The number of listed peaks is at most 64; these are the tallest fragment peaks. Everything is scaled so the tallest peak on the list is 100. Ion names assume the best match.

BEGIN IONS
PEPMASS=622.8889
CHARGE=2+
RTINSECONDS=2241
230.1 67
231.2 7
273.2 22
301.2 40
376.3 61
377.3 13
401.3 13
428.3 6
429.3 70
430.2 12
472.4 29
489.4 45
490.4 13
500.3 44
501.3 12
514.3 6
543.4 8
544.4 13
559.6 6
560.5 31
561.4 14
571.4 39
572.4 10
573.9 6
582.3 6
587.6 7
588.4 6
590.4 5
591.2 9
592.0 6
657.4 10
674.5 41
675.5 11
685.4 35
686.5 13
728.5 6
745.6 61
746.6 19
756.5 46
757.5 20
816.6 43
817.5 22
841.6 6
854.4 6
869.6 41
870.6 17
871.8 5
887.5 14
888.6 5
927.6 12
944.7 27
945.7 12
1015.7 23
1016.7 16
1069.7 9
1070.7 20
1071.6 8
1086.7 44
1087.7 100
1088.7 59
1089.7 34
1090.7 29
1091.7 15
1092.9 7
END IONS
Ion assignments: 273.2: a1 | 301.2: b1 | 376.3: y1 | 377.3: y1+i | 401.3: a2 | 429.3: b2 | 430.2: b2+i | 472.4: a3 or y2-17 | 489.4: y2 | 490.4: y2+i | 500.3: b3 | 501.3: b3+i | 560.5: y3 | 561.4: y3+i | 571.4: b4 | 572.4: b4+i | 657.4: y4-17 or a5 | 674.5: y4 | 675.5: y4+i | 685.4: b5 | 686.5: b5+i | 745.6: y5 | 746.6: y5+i | 756.5: b6 | 757.5: b6+i | 816.6: y6 | 817.5: y6+i | 841.6: a7 | 869.6: b7 | 870.6: b7+i | 927.6: y7-17 | 944.7: y7 | 945.7: y7+i
Sequence: (tmt)-AQAANALK(tmt)
Probability: 99%
Could also be: -
Elemental formula: C49[13C]8H99N13[15N]2O15
Theoretical neutral mass: 1243.7654 Da
Precursor mass error: -1.7 ppm
Bond coverage: 7 of 7
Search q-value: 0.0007
Residues whose order the peaks leave open: none

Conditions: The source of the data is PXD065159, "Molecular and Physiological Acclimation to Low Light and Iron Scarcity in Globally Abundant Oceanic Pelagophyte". Organism of origin: Pelagomonas calceolata. Cell pellets lysed, proteins reduced, alkylated, trypsin digested, C18 desalted, TMT10plex labelled with pooled reference channels, five sets fractionated by high-pH C18 and analysed on an LTQ Orbitrap Velos. Sample details: strain: CCMP1756; material: cells; medium: Aquil synthetic seawater; mixed conditions: iron replete, deplete and resupply at high and low light, day and night, plus pooled reference; fraction: 3. Cleavage enzyme: trypsin. Acquisition details: instrument LTQ Orbitrap Velos, fragmentation CID. The fragment scans are low resolution (about ±0.5 m/z).